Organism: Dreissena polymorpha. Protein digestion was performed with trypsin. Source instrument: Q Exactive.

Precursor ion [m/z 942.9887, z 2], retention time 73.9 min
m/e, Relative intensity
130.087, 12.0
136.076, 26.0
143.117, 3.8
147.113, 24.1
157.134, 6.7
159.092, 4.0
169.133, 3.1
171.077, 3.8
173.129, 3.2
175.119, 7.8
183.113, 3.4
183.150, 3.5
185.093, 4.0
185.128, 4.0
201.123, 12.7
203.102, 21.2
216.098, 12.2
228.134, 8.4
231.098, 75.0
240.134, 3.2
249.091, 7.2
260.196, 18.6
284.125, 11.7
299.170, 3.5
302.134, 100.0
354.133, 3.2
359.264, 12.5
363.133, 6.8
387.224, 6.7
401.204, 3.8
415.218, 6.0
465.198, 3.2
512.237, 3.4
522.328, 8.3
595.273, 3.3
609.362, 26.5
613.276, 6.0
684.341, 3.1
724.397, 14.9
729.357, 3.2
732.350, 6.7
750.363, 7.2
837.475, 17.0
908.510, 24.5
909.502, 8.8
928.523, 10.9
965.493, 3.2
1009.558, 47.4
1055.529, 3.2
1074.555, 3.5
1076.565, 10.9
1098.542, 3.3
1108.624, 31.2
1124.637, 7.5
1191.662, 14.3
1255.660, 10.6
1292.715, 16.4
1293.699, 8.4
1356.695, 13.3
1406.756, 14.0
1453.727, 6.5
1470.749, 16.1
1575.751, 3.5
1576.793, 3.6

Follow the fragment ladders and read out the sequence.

Precursor m/z = 942.9887, charge = 2+, neutral mass = 1883.963 Da.

y ladder (C-terminus first), start = water + proton (19.018):
y1 147.113: +128.095 = K
y2 260.196: +113.083 = L/I
y3 359.264: +99.068 = V
y4 522.328: +163.064 = Y
y5 609.362: +87.034 = S
y7 837.475: +228.113 = a gap that may be D + L/I, or E + V, or M + P (this step gives no order)
y8 908.510: +71.035 = A
y9 1009.558: +101.048 = T
y10 1108.624: +99.066 = V
y11 1255.660: +147.036 = M(+15.99)
y12 1356.695: +101.035 = T
y13 1470.749: +114.054 = N
Remainder from the last y ion to MH+: 414.22 = a gap of unknown composition

b series, reading in from the N-terminus, initial value a proton (1.007):
b2 231.098: +230.091 = a gap that may be E + T, or M + V (this step gives no order)
b3 302.134: +71.036 = A
b4 415.218: +113.084 = L/I

These steps get as far as [230.091 Da]ALNTM(+15.99)VTA[228.113 Da]SYVLK, leaving the gaps open. L stands for leucine or isoleucine, which have the same mass.

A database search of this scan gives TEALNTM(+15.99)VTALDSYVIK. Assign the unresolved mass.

230.091 Da is TE, whose residues add up to 230.090.
228.113 Da is LD, whose residues add up to 228.111.
Total: 1883.955 Da calculated, 1883.963 Da from the precursor.

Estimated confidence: 99%
Assignments: y(1) at 147.113 | y(2) at 260.196 | y(3) at 359.264 | y(4) at 522.328 | y(5) at 609.362 | y(7) at 837.475 | y(8) at 908.510 | y(9) at 1009.558 | y(10) at 1108.624 | y(11) at 1255.660 | y(12) at 1356.695 | y(13) at 1470.749 | b(2) at 231.098 | b(3) at 302.134 | b(4) at 415.218 | y(1)-NH3 at 130.087 | y(11)-CH4SO at 1191.662 | y(12)-CH4SO at 1292.715 | y(13)-CH4SO at 1406.756 | y(13)-NH3 at 1453.727 | b(3)-H2O at 284.125 | b(5)-NH3 at 512.237 | b(6)-NH3 at 613.276 | a(2) at 203.102 | a(4) at 387.224 | internal-AL-CO at 157.134 | internal-VT-CO at 173.129 | internal-VT-H2O at 183.113 | internal-AL at 185.128 | internal-VT at 201.123 | internal-NT at 216.098 | internal-LN at 228.134 | internal-TM(+15.99) at 249.091 | internal-ALN at 299.170 | internal-NTM(+15.99) at 363.133 | internal-TALD at 401.204 | internal-DSYV at 465.198 | immonium Y at 136.076